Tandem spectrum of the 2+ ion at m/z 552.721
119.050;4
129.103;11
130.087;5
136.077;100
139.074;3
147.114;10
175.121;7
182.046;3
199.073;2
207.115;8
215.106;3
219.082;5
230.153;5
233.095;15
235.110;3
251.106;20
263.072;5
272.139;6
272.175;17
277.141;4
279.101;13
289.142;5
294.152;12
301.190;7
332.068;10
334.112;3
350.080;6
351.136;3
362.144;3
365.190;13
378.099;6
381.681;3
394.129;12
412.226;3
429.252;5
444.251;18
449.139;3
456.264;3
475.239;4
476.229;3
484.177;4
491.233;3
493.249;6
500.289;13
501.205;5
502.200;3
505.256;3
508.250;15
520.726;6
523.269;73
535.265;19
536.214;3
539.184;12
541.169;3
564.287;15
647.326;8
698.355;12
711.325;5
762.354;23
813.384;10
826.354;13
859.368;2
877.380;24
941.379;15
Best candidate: YDDM[+15.9949]AQAM[+15.9949]K
Reliability: firm
Modifications: oxidation on M4 and oxidation on M8 | Calculated mass: 1103.4263 Da | Explained intensity: 54% | Bond coverage: 8 of 8 | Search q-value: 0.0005 | Source protein: 14-3-3 protein zeta (14-3-3zeta, P29310) | Protein positions: 22-30 | Organism: Drosophila melanogaster | Observed mass: 1103.427 Da | Order not shown by the fragments: none
Fragment ions: y1-H2O = 129.103, y1-NH3 = 130.087, Imm-Y = 136.077, y1 = 147.114, y2-CH4SO = 230.153, a2 = 251.106, b2 = 279.101, y2 = 294.152, y3-CH4SO = 301.190, int. DM[+15.9949]A = 334.112, y3 = 365.190, int. DDM[+15.9949] = 378.099, b3 = 394.129, y4-CH4SO = 429.252, int. DDM[+15.9949]A = 449.139, y4-H2O = 475.239, y4 = 493.249, y5-CH4SO = 500.289, precursor-CH4SO^2+ = 520.726, b4 = 541.169, y5 = 564.287, y6-CH4SO = 647.326, y6 = 711.325, y7-CH4SO = 762.354, y7 = 826.354, y8-CH4SO = 877.380, y8 = 941.379

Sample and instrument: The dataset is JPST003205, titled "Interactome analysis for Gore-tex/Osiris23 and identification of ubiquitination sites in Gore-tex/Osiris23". The sample was obtained from Drosophila melanogaster. Recorded for this sample: strain: Schneider 2 (S2) cells; material: cultured cells; medium: Sf-900II serum-free medium. Enzyme used for proteolysis: trypsin.